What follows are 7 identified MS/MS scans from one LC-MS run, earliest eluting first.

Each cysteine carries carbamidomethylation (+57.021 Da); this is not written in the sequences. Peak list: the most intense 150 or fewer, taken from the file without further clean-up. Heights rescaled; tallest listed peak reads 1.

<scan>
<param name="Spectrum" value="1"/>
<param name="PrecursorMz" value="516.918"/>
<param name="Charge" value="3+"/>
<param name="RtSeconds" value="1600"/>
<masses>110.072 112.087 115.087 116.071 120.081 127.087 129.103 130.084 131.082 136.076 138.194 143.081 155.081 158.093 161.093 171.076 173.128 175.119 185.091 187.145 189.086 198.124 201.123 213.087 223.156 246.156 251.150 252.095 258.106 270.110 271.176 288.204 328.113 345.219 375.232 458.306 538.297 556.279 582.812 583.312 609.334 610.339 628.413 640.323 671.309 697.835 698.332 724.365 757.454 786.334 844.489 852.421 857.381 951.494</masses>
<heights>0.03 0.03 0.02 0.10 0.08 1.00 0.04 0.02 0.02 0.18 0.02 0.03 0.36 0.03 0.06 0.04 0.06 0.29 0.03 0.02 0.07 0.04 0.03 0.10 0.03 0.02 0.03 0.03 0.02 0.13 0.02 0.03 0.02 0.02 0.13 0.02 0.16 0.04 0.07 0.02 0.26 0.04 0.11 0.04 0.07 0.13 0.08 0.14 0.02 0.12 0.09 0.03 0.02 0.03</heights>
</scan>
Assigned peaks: 175.12 -> y1, 288.20 -> y2, 375.23 -> y3, 538.30 -> y4, 609.33 -> y5, 724.37 -> y6, 852.42 -> y7, 951.49 -> y8, 582.81 -> y10++, 640.32 -> y11++, 697.84 -> y12++, 155.08 -> b2, 270.11 -> b3, 158.09 -> y1-NH3, 271.18 -> y2-NH3, 252.10 -> b3-H2O, 127.09 -> a2, 173.13 -> int SL-CO, 185.09 -> int PD-CO, 201.12 -> int SL, 213.09 -> int PD, 328.11 -> int PDD, 112.09 -> immonium R-NH3, 136.08 -> immonium Y, 583.31 -> y10++ isotope, 610.34 -> y5 isotope, 698.33 -> y12++ isotope
Candidate sequences:
* GPDDGRVQDAYSLR, high
PTMs: none; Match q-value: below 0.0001; Precursor neutral mass: 1547.732 Da; Stretches of unproven order: G1-P2, G5-R6

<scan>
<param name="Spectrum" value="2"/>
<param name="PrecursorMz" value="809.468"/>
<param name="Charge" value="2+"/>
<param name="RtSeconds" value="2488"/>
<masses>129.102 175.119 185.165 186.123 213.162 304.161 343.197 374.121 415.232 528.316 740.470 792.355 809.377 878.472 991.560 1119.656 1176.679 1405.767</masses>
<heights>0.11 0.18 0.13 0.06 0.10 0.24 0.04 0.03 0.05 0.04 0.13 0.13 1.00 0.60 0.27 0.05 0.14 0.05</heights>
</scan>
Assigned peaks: 175.12 -> y1, 878.47 -> y8, 991.56 -> y9, 1119.66 -> y10, 1176.68 -> y11, 1405.77 -> y14, 213.16 -> b2, 740.47 -> b8, 185.17 -> a2, 186.12 -> int GK
Candidate sequences:
* LVTGAGKLPATYGLTR, fairly high
PTMs: none; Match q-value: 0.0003; Precursor neutral mass: 1616.921 Da; Stretches of unproven order: L1-V2, T3-A5, P9-T15

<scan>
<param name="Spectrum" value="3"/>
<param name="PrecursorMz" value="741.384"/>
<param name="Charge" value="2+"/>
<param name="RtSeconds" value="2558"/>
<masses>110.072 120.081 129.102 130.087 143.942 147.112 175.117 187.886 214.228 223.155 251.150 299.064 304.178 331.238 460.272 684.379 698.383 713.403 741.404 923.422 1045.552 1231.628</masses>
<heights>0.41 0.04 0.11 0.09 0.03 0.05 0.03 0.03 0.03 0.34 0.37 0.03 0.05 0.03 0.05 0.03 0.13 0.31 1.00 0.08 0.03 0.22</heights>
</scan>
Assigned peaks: 147.11 -> y1, 331.24 -> y3, 460.27 -> y4, 1045.55 -> y11, 1231.63 -> y13, 251.15 -> b2, 923.42 -> b10, 129.10 -> y1-H2O, 130.09 -> y1-NH3, 304.18 -> b3-H2O, 223.16 -> a2, 110.07 -> immonium H
Candidate sequences:
* HLADGDVSGAVEALK, fairly high
PTMs: none; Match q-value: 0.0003; Precursor neutral mass: 1480.753 Da; Stretches of unproven order: H1-L2, A3-D4, G5-A10, A13-L14

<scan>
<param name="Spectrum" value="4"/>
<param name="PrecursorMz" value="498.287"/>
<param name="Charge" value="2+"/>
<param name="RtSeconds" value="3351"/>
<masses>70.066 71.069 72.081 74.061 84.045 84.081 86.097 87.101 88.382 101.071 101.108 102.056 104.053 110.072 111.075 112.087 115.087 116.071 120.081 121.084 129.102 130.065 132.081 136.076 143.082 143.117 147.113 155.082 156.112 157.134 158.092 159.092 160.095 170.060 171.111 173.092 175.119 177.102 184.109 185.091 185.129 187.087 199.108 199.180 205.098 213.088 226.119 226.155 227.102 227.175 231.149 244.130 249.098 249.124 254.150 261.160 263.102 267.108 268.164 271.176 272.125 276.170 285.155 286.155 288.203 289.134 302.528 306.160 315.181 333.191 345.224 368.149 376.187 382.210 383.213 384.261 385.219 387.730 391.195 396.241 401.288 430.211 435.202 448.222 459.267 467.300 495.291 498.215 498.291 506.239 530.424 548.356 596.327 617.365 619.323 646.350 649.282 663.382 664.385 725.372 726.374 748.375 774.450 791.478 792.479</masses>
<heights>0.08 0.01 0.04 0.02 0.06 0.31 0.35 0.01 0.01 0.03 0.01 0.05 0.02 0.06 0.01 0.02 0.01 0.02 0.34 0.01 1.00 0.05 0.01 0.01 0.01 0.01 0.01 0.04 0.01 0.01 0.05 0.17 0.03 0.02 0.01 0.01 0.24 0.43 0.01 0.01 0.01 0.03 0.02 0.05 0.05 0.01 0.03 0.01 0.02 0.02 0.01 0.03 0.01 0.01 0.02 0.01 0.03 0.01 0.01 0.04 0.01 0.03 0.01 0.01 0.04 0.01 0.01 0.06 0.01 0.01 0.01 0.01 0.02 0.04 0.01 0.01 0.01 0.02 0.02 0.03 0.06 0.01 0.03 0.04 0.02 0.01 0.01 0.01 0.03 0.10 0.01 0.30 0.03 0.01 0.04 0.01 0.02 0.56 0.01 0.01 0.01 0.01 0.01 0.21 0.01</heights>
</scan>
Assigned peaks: 175.12 -> y1, 288.20 -> y2, 401.29 -> y3, 548.36 -> y4, 663.38 -> y5, 791.48 -> y6, 396.24 -> y6++, 205.10 -> b2, 333.19 -> b3, 448.22 -> b4, 158.09 -> y1-NH3, 271.18 -> y2-NH3, 384.26 -> y3-NH3, 646.35 -> y5-NH3, 774.45 -> y6-NH3, 387.73 -> y6-NH3++, 187.09 -> b2-H2O, 315.18 -> b3-H2O, 430.21 -> b4-H2O, 177.10 -> a2, 498.29 -> prec++, 199.18 -> int LL-CO, 227.18 -> int LL, 244.13 -> int KD, 261.16 -> int FL, 263.10 -> int DF, 276.17 -> int FK, 376.19 -> int DFL, 391.20 -> int FKD, 84.08 -> immonium K-NH3, 86.10 -> immonium L/I, 101.11 -> immonium K, 112.09 -> immonium R-NH3, 120.08 -> immonium F, 87.10 -> immonium L/I isotope, 121.08 -> immonium F isotope, 664.39 -> y5 isotope, 792.48 -> y6 isotope
Candidate sequences:
* GFKDFLLR, fairly high
* GFKDFILR, very low
PTMs: none; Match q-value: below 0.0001; Precursor neutral mass: 994.559 Da; Stretches of unproven order: G1-F2

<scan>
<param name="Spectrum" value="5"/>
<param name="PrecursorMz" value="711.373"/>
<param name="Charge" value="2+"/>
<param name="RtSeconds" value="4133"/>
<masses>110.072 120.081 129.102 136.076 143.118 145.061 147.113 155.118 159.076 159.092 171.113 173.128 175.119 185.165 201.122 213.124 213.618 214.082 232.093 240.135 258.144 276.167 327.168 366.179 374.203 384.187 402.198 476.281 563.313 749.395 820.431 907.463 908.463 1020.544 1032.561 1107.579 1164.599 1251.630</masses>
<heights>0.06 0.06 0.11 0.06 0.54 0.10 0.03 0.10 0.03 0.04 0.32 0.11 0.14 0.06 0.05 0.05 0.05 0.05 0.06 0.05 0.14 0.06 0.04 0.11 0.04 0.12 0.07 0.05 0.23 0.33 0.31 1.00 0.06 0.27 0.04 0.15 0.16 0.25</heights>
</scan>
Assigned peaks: 175.12 -> y1, 276.17 -> y2, 476.28 -> y4, 563.31 -> y5, 749.40 -> y6, 820.43 -> y7, 907.46 -> y8, 1020.54 -> y9, 1107.58 -> y10, 1164.60 -> y11, 1251.63 -> y12, 171.11 -> b2, 258.14 -> b3, 402.20 -> b5, 240.14 -> b3-H2O, 384.19 -> b5-H2O, 143.12 -> a2, 374.20 -> a5, 145.06 -> int SG, 159.08 -> int SA, 173.13 -> int LS-CO, 201.12 -> int LS, 214.08 -> int SGS-H2O, 232.09 -> int SGS, 159.09 -> immonium W, 908.46 -> y8 isotope
Candidate sequences:
* GLSGSISAWSSITR, high
PTMs: none; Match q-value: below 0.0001; Precursor neutral mass: 1420.731 Da; Stretches of unproven order: G1-L2, S11-I12

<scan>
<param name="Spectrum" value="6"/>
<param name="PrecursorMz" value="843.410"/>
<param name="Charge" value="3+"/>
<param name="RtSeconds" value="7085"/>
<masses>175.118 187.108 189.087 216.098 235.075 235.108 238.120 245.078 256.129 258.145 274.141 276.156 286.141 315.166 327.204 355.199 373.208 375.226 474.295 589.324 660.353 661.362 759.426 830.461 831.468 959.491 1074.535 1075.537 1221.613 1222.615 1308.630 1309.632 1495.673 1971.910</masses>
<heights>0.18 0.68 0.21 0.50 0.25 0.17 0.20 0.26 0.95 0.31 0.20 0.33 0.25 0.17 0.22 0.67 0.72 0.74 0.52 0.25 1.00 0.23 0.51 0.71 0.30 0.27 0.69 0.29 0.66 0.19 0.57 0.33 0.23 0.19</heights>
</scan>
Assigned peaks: 276.16 -> y2, 375.23 -> y3, 474.30 -> y4, 589.32 -> y5, 660.35 -> y6, 759.43 -> y7, 830.46 -> y8, 959.49 -> y9, 1074.54 -> y10, 1221.61 -> y11, 1308.63 -> y12, 187.11 -> b2, 274.14 -> b3, 373.21 -> b4, 258.15 -> y2-H2O, 256.13 -> b3-H2O, 355.20 -> b4-H2O, 216.10 -> int SQ, 235.08 -> int SM[Oxidation], 235.11 -> int SF, 245.08 -> int DE, 286.14 -> int VAD, 315.17 -> int VSQ, 661.36 -> y6 isotope, 831.47 -> y8 isotope, 1075.54 -> y10 isotope, 1222.62 -> y11 isotope, 1309.63 -> y12 isotope
Candidate sequences:
* VSSVVSQLSM[Oxidation]WSFDEAVADVVEK, high
PTMs: oxidation on M10; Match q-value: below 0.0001; Precursor neutral mass: 2527.208 Da; Stretches of unproven order: V1-S2, V5-W11, E22-K23

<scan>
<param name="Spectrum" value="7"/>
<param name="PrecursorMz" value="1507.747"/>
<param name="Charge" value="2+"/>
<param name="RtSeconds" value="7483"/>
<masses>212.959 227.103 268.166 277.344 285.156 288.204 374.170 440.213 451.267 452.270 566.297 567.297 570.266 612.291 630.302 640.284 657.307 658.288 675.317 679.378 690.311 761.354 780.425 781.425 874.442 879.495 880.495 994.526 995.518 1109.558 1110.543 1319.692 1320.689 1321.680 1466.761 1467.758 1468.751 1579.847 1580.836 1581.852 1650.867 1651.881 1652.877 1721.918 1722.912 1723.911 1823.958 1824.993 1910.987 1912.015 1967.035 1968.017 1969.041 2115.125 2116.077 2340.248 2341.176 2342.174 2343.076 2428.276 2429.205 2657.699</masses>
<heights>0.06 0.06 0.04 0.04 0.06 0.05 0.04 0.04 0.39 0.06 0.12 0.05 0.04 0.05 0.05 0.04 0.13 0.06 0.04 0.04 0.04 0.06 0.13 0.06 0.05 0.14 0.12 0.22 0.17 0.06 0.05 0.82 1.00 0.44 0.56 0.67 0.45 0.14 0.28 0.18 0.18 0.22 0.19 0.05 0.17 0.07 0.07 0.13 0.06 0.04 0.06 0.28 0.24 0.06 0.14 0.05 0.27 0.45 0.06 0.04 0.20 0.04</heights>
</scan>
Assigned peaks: 288.20 -> y2, 451.27 -> y3, 566.30 -> y4, 679.38 -> y5, 780.43 -> y6, 879.50 -> y7, 994.53 -> y8, 1109.56 -> y9, 1319.69 -> y11, 1466.76 -> y12, 1579.85 -> y13, 1721.92 -> y15, 1967.04 -> y18, 675.32 -> b7, 268.17 -> b3-H2O, 440.21 -> b5-NH3, 657.31 -> b7-H2O, 658.29 -> b7-NH3, 227.10 -> int PE, 285.16 -> int IGN, 374.17 -> int PEF, 452.27 -> y3 isotope, 567.30 -> y4 isotope, 781.43 -> y6 isotope, 880.50 -> y7 isotope, 1320.69 -> y11 isotope, 1467.76 -> y12 isotope, 1468.75 -> y12 2nd isotope
Candidate sequences:
* ATIGNMSPEFGSTAAIFPIDDVTLDYLR, high
PTMs: none; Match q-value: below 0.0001; Precursor neutral mass: 3013.479 Da; Stretches of unproven order: A1-S7, P8-F10, G11-T13, P18-I19, L27-R28

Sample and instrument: The sample originates from Microbacterium sp. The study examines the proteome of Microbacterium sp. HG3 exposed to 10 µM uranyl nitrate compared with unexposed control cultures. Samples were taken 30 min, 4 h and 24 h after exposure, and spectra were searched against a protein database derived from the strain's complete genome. Sample conditions: strain: HG3. Digested with trypsin. The mass spectrometer used for acquisition was Q Exactive HF.